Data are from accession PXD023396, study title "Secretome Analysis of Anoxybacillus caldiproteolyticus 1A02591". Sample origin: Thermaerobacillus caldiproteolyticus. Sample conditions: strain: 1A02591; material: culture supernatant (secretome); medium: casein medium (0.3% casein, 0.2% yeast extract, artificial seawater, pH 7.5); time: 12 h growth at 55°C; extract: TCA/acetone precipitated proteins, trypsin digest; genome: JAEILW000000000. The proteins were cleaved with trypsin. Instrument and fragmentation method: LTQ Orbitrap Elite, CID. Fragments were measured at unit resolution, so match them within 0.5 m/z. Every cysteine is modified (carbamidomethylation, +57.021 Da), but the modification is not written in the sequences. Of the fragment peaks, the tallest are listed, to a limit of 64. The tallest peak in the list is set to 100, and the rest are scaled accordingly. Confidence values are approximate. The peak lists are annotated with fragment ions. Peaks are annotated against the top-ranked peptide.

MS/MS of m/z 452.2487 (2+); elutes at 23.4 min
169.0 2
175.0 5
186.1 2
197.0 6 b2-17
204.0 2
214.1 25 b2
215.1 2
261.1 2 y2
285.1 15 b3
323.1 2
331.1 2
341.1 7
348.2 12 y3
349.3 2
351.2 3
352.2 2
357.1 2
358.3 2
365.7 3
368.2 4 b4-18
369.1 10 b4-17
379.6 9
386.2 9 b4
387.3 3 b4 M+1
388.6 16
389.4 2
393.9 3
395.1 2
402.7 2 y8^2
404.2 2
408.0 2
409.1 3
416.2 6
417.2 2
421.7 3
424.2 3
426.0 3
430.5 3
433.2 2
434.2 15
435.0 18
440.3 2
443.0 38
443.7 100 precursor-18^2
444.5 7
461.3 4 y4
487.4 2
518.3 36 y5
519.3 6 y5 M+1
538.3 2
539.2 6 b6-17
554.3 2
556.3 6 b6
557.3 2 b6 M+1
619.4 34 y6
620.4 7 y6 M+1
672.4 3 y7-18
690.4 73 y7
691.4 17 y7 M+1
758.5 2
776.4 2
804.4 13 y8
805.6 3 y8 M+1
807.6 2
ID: VNATGLSNK - very strong, 99%
Theoretical neutral mass: 902.4821 Da; Precursor mass error: +0.8 ppm; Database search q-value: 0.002; Taxon: Thermaerobacillus caldiproteolyticus; Observed mass: 902.483 Da